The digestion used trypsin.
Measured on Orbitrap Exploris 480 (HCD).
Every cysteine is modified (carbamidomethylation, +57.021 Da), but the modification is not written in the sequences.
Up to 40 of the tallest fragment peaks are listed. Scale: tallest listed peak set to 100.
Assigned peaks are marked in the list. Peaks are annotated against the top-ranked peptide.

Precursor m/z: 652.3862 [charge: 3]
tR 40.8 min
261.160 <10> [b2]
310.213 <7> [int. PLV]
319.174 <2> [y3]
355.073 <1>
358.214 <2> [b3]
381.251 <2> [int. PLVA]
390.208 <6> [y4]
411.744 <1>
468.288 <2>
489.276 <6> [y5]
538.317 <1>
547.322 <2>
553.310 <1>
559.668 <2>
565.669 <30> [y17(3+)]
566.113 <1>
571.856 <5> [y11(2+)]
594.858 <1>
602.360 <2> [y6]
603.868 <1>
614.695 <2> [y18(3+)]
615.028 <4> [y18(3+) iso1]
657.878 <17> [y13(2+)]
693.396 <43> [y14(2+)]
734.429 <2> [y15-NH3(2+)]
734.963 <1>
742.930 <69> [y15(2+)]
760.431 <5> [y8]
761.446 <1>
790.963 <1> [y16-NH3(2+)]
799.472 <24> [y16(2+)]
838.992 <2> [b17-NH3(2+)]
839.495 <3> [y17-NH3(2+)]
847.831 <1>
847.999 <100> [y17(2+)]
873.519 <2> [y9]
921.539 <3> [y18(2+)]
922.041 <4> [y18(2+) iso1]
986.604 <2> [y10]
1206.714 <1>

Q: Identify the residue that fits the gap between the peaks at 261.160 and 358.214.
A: Difference 97.054, in line with proline (P) (residue mass 97.053).

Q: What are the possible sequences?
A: IFPLVAGDRILGTLVAGSR
Confidence: high